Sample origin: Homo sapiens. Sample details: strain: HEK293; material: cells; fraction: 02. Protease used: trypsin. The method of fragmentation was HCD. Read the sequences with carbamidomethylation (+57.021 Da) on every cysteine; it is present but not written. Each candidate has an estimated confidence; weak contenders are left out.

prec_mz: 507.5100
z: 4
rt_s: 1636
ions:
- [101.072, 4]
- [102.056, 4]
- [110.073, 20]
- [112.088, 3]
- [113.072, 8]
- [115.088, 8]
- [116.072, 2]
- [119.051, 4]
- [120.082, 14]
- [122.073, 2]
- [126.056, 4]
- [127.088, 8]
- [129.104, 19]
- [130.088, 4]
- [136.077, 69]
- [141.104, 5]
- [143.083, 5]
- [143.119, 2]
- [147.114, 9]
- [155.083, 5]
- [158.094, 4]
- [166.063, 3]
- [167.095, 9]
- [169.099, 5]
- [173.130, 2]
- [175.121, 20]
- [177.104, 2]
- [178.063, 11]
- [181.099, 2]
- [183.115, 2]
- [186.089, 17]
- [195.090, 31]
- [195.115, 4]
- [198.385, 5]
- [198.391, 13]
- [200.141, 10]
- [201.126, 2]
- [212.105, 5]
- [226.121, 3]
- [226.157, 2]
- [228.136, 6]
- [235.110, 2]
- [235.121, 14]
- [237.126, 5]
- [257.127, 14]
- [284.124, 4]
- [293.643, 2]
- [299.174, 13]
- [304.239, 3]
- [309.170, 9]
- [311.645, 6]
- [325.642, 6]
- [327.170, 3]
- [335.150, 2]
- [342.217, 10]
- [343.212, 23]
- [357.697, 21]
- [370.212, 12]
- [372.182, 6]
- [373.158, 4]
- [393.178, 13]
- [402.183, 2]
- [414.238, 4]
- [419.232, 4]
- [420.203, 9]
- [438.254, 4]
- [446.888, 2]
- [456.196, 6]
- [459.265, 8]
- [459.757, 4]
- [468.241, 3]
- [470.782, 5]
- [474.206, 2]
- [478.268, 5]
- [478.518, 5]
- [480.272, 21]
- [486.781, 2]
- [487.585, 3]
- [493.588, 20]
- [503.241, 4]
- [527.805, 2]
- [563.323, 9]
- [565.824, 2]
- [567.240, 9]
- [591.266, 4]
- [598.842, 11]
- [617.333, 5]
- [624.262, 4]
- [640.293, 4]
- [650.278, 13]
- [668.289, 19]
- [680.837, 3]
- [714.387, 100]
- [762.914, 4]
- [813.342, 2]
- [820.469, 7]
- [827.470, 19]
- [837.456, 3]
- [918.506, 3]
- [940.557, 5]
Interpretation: GHPAGM(+15.99)TYAANILPHHPAR
Estimated confidence: very strong
Modifications: oxidation on M6
Calculated monoisotopic mass: 2025.9955 Da
Precursor mass error: +7.6 ppm
Bond coverage: 14 of 18
Protein match: Acid-sensing ion channel 1 (ASIC1, P78348)
Organism: Homo sapiens
Neutral mass: 2026.011 Da
Residues whose order the peaks leave open: G1-H2, P3-G5, P17-A18
Labelled peaks: 110.073 [imm. H] | 112.088 [imm. R-NH3] | 115.088 [int(AA-CO)] | 136.077 [imm. Y] | 141.104 [int(PA-CO)] | 143.083 [int(AA)] | 158.094 [y_1-NH3] | 167.095 [a_2] | 169.099 [int(PA)] | 175.121 [y_1] | 186.089 [int(AN)] | 195.090 [b_2] | 200.141 [int(NI-CO)] | 226.121 [int(PAG)] | 228.136 [int(NI)] | 235.110 [int(YA)] | 235.121 [int(HP)] | 257.127 [int(AAN)] | 284.124 [b_6(2+)] | 299.174 [int(ANI)] | 309.170 [y_5(2+)] | 325.642 [b_7-H2O(2+)] | 343.212 [y_3] | 357.697 [y_6(2+)] | 370.212 [int(AANI)] | 372.182 [int(PHH)] | 373.158 [int(PAGM(+15.99))] | 414.238 [y_7(2+)] | 420.203 [b_5] | 470.782 [y_8(2+)] | 474.206 [int(PAGM(+15.99)T)] | 480.272 [y_4] | 503.241 [b_6-CH4SO] | 527.805 [y_9(2+)] | 563.323 [y_10(2+)] | 567.240 [b_6] | 598.842 [y_11(2+)] | 617.333 [y_5] | 640.293 [a_7] | 650.278 [b_7-H2O] | 668.289 [b_7] | 714.387 [y_6] | 813.342 [b_8-H2O] | 827.470 [y_7] | 940.557 [y_8]